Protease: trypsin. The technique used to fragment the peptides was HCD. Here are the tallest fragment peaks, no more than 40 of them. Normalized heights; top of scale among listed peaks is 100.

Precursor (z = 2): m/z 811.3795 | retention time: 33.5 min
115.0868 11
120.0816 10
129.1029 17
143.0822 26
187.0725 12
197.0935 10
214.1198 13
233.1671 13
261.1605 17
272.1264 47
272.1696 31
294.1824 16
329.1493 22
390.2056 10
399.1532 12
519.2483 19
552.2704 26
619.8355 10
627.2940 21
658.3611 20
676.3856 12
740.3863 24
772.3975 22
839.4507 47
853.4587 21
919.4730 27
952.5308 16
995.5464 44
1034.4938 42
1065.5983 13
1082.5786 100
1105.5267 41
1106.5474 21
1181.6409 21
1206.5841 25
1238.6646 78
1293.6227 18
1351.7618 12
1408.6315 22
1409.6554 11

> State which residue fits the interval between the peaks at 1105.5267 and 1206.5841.
Taking the difference yields 101.0574, in agreement with threonine (T), residue mass 101.0477.

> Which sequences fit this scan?
VNDSTADFNSEGLPR
Chance of being right: 99%

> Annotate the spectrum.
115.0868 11 n/a
120.0816 10 immonium F
129.1029 17 n/a
143.0822 26 n/a
187.0725 12 n/a
197.0935 10 b2-NH3
214.1198 13 b2
233.1671 13 n/a
261.1605 17 n/a
272.1264 47 n/a
272.1696 31 y2
294.1824 16 n/a
329.1493 22 b3
390.2056 10 n/a
399.1532 12 b4-NH3
519.2483 19 n/a
552.2704 26 n/a
619.8355 10 n/a
627.2940 21 n/a
658.3611 20 y6
676.3856 12 n/a
740.3863 24 n/a
772.3975 22 y7
839.4507 47 n/a
853.4587 21 n/a
919.4730 27 y8
952.5308 16 n/a
995.5464 44 n/a
1034.4938 42 y9
1065.5983 13 n/a
1082.5786 100 n/a
1105.5267 41 y10
1106.5474 21 n/a
1181.6409 21 n/a
1206.5841 25 y11
1238.6646 78 n/a
1293.6227 18 y12
1351.7618 12 n/a
1408.6315 22 y13
1409.6554 11 n/a

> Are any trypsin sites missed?
Missed sites: 0.